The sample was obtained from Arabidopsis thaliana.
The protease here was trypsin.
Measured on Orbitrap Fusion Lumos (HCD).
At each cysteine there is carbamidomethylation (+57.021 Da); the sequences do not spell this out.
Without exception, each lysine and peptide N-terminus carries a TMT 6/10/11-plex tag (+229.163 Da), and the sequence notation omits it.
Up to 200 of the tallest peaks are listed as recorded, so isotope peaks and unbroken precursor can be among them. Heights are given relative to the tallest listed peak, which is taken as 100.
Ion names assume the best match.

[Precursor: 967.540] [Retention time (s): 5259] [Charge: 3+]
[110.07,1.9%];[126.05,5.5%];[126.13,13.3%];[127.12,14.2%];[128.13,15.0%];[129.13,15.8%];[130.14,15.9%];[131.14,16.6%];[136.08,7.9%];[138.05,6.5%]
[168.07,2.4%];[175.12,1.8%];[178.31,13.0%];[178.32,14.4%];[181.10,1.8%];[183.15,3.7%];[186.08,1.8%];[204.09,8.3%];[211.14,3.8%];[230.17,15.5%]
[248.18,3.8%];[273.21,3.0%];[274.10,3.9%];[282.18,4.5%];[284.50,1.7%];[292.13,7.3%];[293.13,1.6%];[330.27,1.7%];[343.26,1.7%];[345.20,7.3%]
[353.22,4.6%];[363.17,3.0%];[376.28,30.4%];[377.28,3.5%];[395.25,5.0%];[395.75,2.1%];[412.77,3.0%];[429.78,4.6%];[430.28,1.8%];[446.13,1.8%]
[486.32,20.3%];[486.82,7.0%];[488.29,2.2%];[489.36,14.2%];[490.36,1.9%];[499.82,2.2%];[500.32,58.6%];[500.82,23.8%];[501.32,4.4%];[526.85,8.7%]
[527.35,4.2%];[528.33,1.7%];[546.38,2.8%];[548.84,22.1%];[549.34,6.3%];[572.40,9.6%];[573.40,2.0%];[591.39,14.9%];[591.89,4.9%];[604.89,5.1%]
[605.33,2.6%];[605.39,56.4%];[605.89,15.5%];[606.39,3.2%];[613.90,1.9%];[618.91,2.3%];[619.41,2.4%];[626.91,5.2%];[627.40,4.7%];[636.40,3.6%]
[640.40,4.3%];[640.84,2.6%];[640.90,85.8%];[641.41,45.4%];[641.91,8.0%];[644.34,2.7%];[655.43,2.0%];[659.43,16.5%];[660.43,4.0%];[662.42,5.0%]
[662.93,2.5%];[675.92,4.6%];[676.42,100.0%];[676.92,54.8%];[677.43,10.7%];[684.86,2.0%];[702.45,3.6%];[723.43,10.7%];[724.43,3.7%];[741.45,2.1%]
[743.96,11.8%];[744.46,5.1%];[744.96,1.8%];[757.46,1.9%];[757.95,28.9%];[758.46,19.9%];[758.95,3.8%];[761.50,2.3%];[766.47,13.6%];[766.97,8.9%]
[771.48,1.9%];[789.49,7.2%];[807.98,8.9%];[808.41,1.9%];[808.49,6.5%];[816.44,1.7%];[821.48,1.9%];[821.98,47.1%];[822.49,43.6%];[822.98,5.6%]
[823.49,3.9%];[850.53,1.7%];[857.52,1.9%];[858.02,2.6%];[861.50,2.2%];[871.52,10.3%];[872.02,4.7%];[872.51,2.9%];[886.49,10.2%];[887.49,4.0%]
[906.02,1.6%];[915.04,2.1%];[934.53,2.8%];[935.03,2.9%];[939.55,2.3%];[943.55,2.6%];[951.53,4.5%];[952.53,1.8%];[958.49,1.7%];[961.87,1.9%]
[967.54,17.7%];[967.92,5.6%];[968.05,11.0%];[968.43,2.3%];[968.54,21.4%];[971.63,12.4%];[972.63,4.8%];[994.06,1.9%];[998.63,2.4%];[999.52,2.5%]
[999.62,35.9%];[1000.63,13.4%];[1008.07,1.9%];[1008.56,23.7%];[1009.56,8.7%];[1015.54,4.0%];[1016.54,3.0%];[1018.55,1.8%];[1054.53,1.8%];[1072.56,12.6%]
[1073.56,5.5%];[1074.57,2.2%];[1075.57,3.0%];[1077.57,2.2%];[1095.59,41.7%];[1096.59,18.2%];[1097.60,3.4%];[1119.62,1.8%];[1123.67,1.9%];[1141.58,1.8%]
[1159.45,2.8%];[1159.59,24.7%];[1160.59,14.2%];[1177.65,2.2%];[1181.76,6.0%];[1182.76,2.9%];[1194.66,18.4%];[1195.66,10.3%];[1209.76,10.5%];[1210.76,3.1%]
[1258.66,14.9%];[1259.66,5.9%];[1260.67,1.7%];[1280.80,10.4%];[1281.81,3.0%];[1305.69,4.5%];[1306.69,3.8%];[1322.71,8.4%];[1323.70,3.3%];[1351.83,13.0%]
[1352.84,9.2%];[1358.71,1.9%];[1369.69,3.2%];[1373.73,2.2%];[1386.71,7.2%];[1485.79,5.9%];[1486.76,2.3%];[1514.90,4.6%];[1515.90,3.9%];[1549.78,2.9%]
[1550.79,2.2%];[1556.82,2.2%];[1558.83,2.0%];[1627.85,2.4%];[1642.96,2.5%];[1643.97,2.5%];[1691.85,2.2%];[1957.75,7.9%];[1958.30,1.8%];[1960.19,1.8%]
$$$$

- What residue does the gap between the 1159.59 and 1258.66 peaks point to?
  The step is 99.07; valine (V) has residue mass 99.07 and matches it.

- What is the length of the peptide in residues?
  The peptide has 20 residues.

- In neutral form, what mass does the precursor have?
  (m/z − 1.00728) × 3 = 2899.598 Da.

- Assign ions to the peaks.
  376.28 (y1 +K), 489.36 (y2 +I), 636.40 (y3 +M[Oxidation]), 723.43 (y4 +S), 886.49 (y5 +Y), 1015.54 (y6 +E), 1072.56 (y7 +G), 1159.59 (y8 +S), 1258.66 (y9 +V), 1386.71 (y10 +Q), 1549.78 (y11 +Y), 1691.85 (y13 +AA), 345.20 (b1 +D), 702.45 (b2 +K), 789.49 (b3 +S), 395.25 (b3 2+), 999.62 (b5 +PL), 500.32 (b5 2+), 548.84 (b6 2+ +P), 1209.76 (b7 +I), 605.39 (b7 2+), 1280.80 (b8 +A), 640.90 (b8 2+), 1351.83 (b9 +A), 676.42 (b9 2+), 1514.90 (b10 +Y), 757.95 (b10 2+), 1642.96 (b11 +Q), 821.98 (b11 2+), 871.52 (b12 2+ +V), 915.04 (b13 2+ +S), 943.55 (b14 2+ +G), 1008.07 (b15 2+ +E), 572.40 (y3-CH4SO), 659.43 (y4-CH4SO), 951.53 (y6-CH4SO), 1008.56 (y7-CH4SO), 1095.59 (y8-CH4SO), 1141.58 (y8-H2O), 1194.66 (y9-CH4SO), 1322.71 (y10-CH4SO), 1369.69 (y10-NH3), 684.86 (y10-H2O 2+), 1485.79 (y11-CH4SO), 1556.82 (y12-CH4SO), 1627.85 (y13-CH4SO), 999.52 (y16-NH3 2+), 771.48 (b3-H2O), 934.53 (b14-H2O 2+), 761.50 (a3), 971.63 (a5), 1181.76 (a7), 961.87 (parent-NH3 3+), 967.54 (parent 3+), 183.15 (internal PL-CO), 211.14 (internal PL), 274.10 (internal SGE), 282.18 (internal PIA), 292.13 (internal YQ), 353.22 (internal PIAA), 363.17 (internal AYQ), 644.34 (internal PIAAYQ), 655.43 (internal KSPL), 136.08 (immonium Y), 230.17 (intact tag), 126.13 (reporter ion), 127.12 (reporter ion), 128.13 (reporter ion), 129.13 (reporter ion), 130.14 (reporter ion), 131.14 (reporter ion), 293.13 (internal YQ isotope), 377.28 (y1 isotope), 395.75 (b3 2+ isotope), 490.36 (y2 isotope), 500.82 (b5 2+ isotope), 501.32 (b5 2+ 2nd isotope), 549.34 (b6 2+ isotope), 573.40 (y3-CH4SO isotope), 605.89 (b7 2+ isotope), 606.39 (b7 2+ 2nd isotope), 641.41 (b8 2+ isotope), 641.91 (b8 2+ 2nd isotope), 660.43 (y4-CH4SO isotope), 676.92 (b9 2+ isotope), 677.43 (b9 2+ 2nd isotope), 724.43 (y4 isotope), 758.46 (b10 2+ isotope), 758.95 (b10 2+ 2nd isotope), 822.49 (b11 2+ isotope), 822.98 (b11 2+ 2nd isotope), 823.49 (b11 2+ 3rd isotope), 872.02 (b12 2+ isotope), 887.49 (y5 isotope), 935.03 (b14-H2O 2+ isotope), 952.53 (y6-CH4SO isotope), 972.63 (a5 isotope), 1000.63 (b5 isotope), 1009.56 (y7-CH4SO isotope), 1016.54 (y6 isotope), 1073.56 (y7 isotope), 1074.57 (y7 2nd isotope), 1096.59 (y8-CH4SO isotope), 1097.60 (y8-CH4SO 2nd isotope), 1160.59 (y8 isotope), 1182.76 (a7 isotope), 1195.66 (y9-CH4SO isotope), 1210.76 (b7 isotope), 1259.66 (y9 isotope), 1260.67 (y9 2nd isotope), 1281.81 (b8 isotope), 1352.84 (b9 isotope), 1515.90 (b10 isotope), 1550.79 (y11 isotope), 1643.97 (b11 isotope)

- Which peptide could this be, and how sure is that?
  DKSPLPIAAYQVSGEYSM[Oxidation]IK
Reliability: almost certain
Apparently also in the isolation window: AGLQYVGPDLDAMK/2 at m/z 968.54, with 861.50 (b6), 1018.55 (y7), 1075.57 (y8), 1358.71 (b11)